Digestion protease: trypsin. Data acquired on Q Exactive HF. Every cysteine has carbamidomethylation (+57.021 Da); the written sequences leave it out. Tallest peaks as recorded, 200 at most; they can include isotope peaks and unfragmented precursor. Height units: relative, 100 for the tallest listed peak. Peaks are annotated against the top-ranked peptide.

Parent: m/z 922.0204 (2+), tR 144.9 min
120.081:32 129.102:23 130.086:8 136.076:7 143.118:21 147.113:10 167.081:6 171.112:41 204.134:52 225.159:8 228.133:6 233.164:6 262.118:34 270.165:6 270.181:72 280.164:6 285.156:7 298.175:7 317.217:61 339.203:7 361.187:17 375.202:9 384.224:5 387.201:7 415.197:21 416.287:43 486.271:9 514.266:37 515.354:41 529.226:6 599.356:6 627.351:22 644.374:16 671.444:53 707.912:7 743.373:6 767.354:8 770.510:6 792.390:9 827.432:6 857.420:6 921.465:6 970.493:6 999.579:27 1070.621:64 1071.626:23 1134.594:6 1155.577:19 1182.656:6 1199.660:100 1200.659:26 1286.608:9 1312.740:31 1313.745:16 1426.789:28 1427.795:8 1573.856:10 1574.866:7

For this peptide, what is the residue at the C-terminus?
K, lysine.

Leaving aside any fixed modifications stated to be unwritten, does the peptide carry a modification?
No, none to report.

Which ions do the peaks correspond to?
y1+ +K 147.113, y2+ +G 204.134, y3+ +L 317.217, y4+ +V 416.287, y5+ +V 515.354, y7+ +GV 671.444, y8+ +V 770.510, y10+ +DN 999.579, y11+ +A 1070.621, y12+ +E 1199.660, y13+ +L 1312.740, y14+ +N 1426.789, y15+ +F 1573.856, b2+ +GL 171.112, b3+ +V 270.181, b6+ +FNL 644.374, y1-H2O+ 129.102, y1-NH3+ 130.086, b5-NH3+ 514.266, b6-NH3+ 627.351, b8-NH3+ 827.432, b11-NH3+ 1155.577, a2+ 143.118, internal NL 228.133, internal FN 262.118, internal VFN 361.187, internal FNL 375.202, imm. F 120.081, y11+ M+1 1071.626, y12+ M+1 1200.659, y13+ M+1 1313.745, y14+ M+1 1427.795, y15+ M+1 1574.866

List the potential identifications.
GLVFNLEADNVGVVVLGK - very high

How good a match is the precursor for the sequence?
The theoretical value, m/z 922.0198, yields a relative error of +0.6 ppm.

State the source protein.
ATP synthase subunit alpha (atpA, B9L7Y5, Nautilia profundicola), residues 58 to 75.